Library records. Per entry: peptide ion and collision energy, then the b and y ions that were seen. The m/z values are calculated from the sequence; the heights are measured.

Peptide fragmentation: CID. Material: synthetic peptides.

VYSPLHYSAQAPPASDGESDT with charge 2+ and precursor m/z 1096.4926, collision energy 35
| 508.189 | 40 | (y5)
| 623.216 | 20 | (y6)
| 710.247 | 60 | (y7)
| 741.872 | 20 | (b14++)
| 785.388 | 10 | (b15++)
| 842.902 | 10 | (b16++)
| 860.430 | 30 | (b7)
| 878.337 | 60 | (y9)
| 921.911 | 220 | (y18++)
| 935.934 | 60 | (b18++)
| 947.462 | 50 | (b8)
| 975.390 | 1000 | (y10)
| 979.450 | 20 | (b19++)
| 1018.499 | 60 | (b9)
| 1036.963 | 10 | (b20++)
| 1046.427 | 220 | (y11)
| 1146.558 | 260 | (b10)
| 1174.486 | 50 | (y12)
| 1217.595 | 850 | (b11)
| 1245.523 | 20 | (y13)
| 1314.648 | 40 | (b12)
| 1332.555 | 10 | (y14)
| 1482.738 | 120 | (b14)
| 1495.618 | 10 | (y15)
| 1569.770 | 30 | (b15)
| 1632.677 | 20 | (y16)
| 1684.797 | 20 | (b16)

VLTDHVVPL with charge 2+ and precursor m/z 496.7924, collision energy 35
| 213.160 | 10 | (b2)
| 229.155 | 620 | (y2)
| 328.223 | 10 | (y3)
| 431.245 | 80 | (b8++)
| 665.362 | 20 | (b6)
| 764.430 | 1000 | (b7)
| 780.425 | 50 | (y7)

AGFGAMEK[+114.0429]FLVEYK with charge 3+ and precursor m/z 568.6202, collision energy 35
| 269.647 | 10 | (y4++)
| 276.134 | 82 | (b3)
| 310.176 | 206 | (y2)
| 326.189 | 82 | (y5++)
| 333.156 | 52 | (b4)
| 399.723 | 82 | (y6++)
| 404.193 | 134 | (b5)
| 439.219 | 289 | (y3)
| 453.711 | 144 | (b8++)
| 520.792 | 268 | (y7++)
| 527.245 | 175 | (b9++)
| 535.233 | 113 | (b6)
| 538.287 | 948 | (y4)
| 583.787 | 144 | (b10++)
| 585.314 | 93 | (y8++)
| 633.321 | 103 | (b11++)
| 651.371 | 1000 | (y5)
| 664.276 | 155 | (b7)
| 686.352 | 247 | (y10++)
| 697.842 | 165 | (b12++)
| 714.863 | 814 | (y11++)
| 779.374 | 72 | (b13++)
| 788.397 | 722 | (y12++)
| 798.440 | 402 | (y6)
| 816.908 | 330 | (y13++)
| 906.414 | 72 | (b8)
| 1053.482 | 62 | (b9)
| 1166.566 | 21 | (b10)

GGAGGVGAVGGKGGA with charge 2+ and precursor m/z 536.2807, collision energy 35
| 186.087 | 20 | (b3)
| 204.098 | 30 | (y3)
| 243.109 | 30 | (b4)
| 300.130 | 70 | (b5)
| 332.193 | 40 | (y4)
| 389.214 | 200 | (y5)
| 399.199 | 310 | (b6)
| 415.230 | 10 | (y11++)
| 434.735 | 10 | (b12++)
| 443.741 | 60 | (y12++)
| 446.236 | 740 | (y6)
| 456.220 | 60 | (b7)
| 463.246 | 50 | (b13++)
| 479.259 | 60 | (y13++)
| 491.757 | 170 | (b14++)
| 507.770 | 20 | (y14++)
| 527.257 | 210 | (b8)
| 545.304 | 330 | (y7)
| 616.341 | 180 | (y8)
| 626.326 | 300 | (b9)
| 673.363 | 1000 | (y9)
| 683.347 | 90 | (b10)
| 740.369 | 40 | (b11)
| 772.431 | 90 | (y10)
| 829.453 | 70 | (y11)
| 868.464 | 130 | (b12)
| 886.474 | 50 | (y12)
| 925.485 | 30 | (b13)

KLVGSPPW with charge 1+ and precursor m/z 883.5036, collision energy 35
| 302.150 | 170 | (y2)
| 341.255 | 20 | (b3)
| 398.276 | 20 | (b4)
| 399.203 | 1000 | (y3)
| 485.308 | 220 | (b5)
| 486.235 | 40 | (y4)
| 582.361 | 80 | (b6)
| 642.325 | 70 | (y6)
| 679.414 | 30 | (b7)
| 755.409 | 50 | (y7)

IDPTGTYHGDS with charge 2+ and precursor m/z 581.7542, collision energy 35
| 229.118 | 60 | (b2)
| 415.157 | 20 | (y4)
| 467.699 | 1000 | (y9++)
| 525.212 | 50 | (y10++)
| 529.233 | 30 | (b10++)
| 736.290 | 40 | (y7)
| 837.337 | 10 | (y8)
| 934.390 | 190 | (y9)

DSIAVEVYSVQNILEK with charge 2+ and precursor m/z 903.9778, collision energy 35
| 276.155 | 50 | (y2)
| 316.150 | 30 | (b3)
| 387.187 | 80 | (b4)
| 389.239 | 240 | (y3)
| 486.256 | 100 | (b5)
| 502.324 | 110 | (y4)
| 596.832 | 100 | (y10++)
| 615.298 | 170 | (b6)
| 616.366 | 540 | (y5)
| 661.354 | 10 | (y11++)
| 710.888 | 20 | (y12++)
| 714.367 | 300 | (b7)
| 744.425 | 800 | (y6)
| 746.406 | 50 | (y13++)
| 802.948 | 30 | (y14++)
| 843.493 | 350 | (y7)
| 846.464 | 20 | (y15++)
| 877.430 | 410 | (b8)
| 930.525 | 1000 | (y8)
| 964.462 | 150 | (b9)
| 1063.531 | 130 | (b10)
| 1093.589 | 970 | (y9)
| 1191.589 | 120 | (b11)
| 1192.657 | 380 | (y10)
| 1305.632 | 90 | (b12)
| 1321.700 | 460 | (y11)
| 1418.716 | 360 | (b13)
| 1420.768 | 120 | (y12)
| 1491.805 | 40 | (y13)
| 1531.800 | 160 | (b14)
| 1660.843 | 120 | (b15)

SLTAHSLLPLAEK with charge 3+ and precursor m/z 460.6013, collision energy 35
| 147.113 | 20 | (y1)
| 201.123 | 30 | (b2)
| 276.155 | 20 | (y2)
| 279.168 | 530 | (y5++)
| 299.153 | 10 | (b6++)
| 302.171 | 10 | (b3)
| 335.710 | 60 | (y6++)
| 347.193 | 80 | (y3)
| 355.695 | 80 | (b7++)
| 373.208 | 10 | (b4)
| 412.237 | 210 | (b8++)
| 435.768 | 30 | (y8++)
| 504.298 | 100 | (y9++)
| 510.267 | 30 | (b5)
| 517.306 | 10 | (b10++)
| 539.816 | 190 | (y10++)
| 552.824 | 10 | (b11++)
| 557.329 | 800 | (y5)
| 590.340 | 20 | (y11++)
| 597.299 | 1000 | (b6)
| 617.346 | 20 | (b12++)
| 670.413 | 110 | (y6)
| 710.383 | 110 | (b7)
| 783.497 | 20 | (y7)
| 823.467 | 130 | (b8)
| 870.529 | 30 | (y8)

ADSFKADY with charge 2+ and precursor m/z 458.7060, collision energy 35
| 182.081 | 340 | (y1)
| 187.071 | 400 | (b2)
| 274.103 | 80 | (b3)
| 275.137 | 10 | (b5++)
| 297.108 | 100 | (y2)
| 365.674 | 130 | (y6++)
| 368.145 | 50 | (y3)
| 421.172 | 30 | (b4)
| 423.187 | 60 | (y7++)
| 496.240 | 260 | (y4)
| 549.267 | 60 | (b5)
| 620.304 | 50 | (b6)
| 643.309 | 210 | (y5)
| 730.341 | 1000 | (y6)
| 735.331 | 300 | (b7)
| 845.368 | 40 | (y7)

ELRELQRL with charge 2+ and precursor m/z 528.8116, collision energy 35
| 288.203 | 33 | (y2)
| 399.235 | 111 | (b3)
| 407.748 | 200 | (y6++)
| 416.262 | 89 | (y3)
| 463.264 | 378 | (b7++)
| 464.290 | 1000 | (y7++)
| 641.362 | 33 | (b5)
| 658.388 | 78 | (y5)
| 769.420 | 56 | (b6)
| 814.489 | 11 | (y6)

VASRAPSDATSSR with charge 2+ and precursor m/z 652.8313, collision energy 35
| 349.183 | 10 | (y3)
| 410.693 | 10 | (y8++)
| 414.246 | 140 | (b4)
| 428.220 | 10 | (b9++)
| 450.231 | 30 | (y4)
| 485.283 | 80 | (b5)
| 521.268 | 1000 | (y5)
| 522.259 | 310 | (b11++)
| 524.263 | 30 | (y10++)
| 567.779 | 30 | (y11++)
| 603.297 | 20 | (y12++)
| 636.295 | 140 | (y6)
| 669.368 | 10 | (b7)
| 723.327 | 20 | (y7)
| 784.395 | 880 | (b8)
| 820.380 | 290 | (y8)
| 855.432 | 30 | (b9)
| 891.417 | 170 | (y9)
| 956.480 | 40 | (b10)
| 1043.512 | 30 | (b11)
| 1130.544 | 20 | (b12)

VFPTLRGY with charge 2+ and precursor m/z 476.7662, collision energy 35
| 247.144 | 190 | (b2)
| 353.698 | 1000 | (y6++)
| 427.232 | 30 | (y7++)
| 609.336 | 10 | (y5)
| 706.388 | 530 | (y6)

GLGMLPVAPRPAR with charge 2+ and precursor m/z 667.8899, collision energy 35
| 228.134 | 110 | (b3)
| 246.156 | 20 | (y2)
| 334.204 | 20 | (y6++)
| 343.209 | 170 | (y3)
| 359.175 | 110 | (b4)
| 383.738 | 30 | (y7++)
| 432.264 | 440 | (y8++)
| 472.259 | 90 | (b5)
| 488.806 | 130 | (y9++)
| 496.789 | 1000 | (b10++)
| 499.310 | 10 | (y4)
| 545.315 | 110 | (b11++)
| 554.326 | 110 | (y10++)
| 569.312 | 50 | (b6)
| 580.834 | 70 | (b12++)
| 582.837 | 280 | (y11++)
| 596.363 | 210 | (y5)
| 639.379 | 250 | (y12++)
| 739.417 | 30 | (b8)
| 766.468 | 40 | (y7)
| 836.470 | 20 | (b9)
| 863.521 | 690 | (y8)
| 976.605 | 60 | (y9)
| 992.571 | 140 | (b10)
| 1089.624 | 20 | (b11)
| 1107.646 | 30 | (y10)
| 1160.661 | 180 | (b12)
| 1164.667 | 20 | (y11)

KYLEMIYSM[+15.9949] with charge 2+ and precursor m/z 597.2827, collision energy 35
| 253.085 | 280 | (y2)
| 292.166 | 20 | (b2)
| 405.250 | 100 | (b3)
| 416.149 | 830 | (y3)
| 514.760 | 10 | (b8++)
| 529.233 | 380 | (y4)
| 534.292 | 210 | (b4)
| 660.273 | 210 | (y5)
| 665.333 | 410 | (b5)
| 778.417 | 1000 | (b6)
| 789.316 | 110 | (y6)
| 902.400 | 30 | (y7)
| 941.480 | 440 | (b7)
| 1028.512 | 180 | (b8)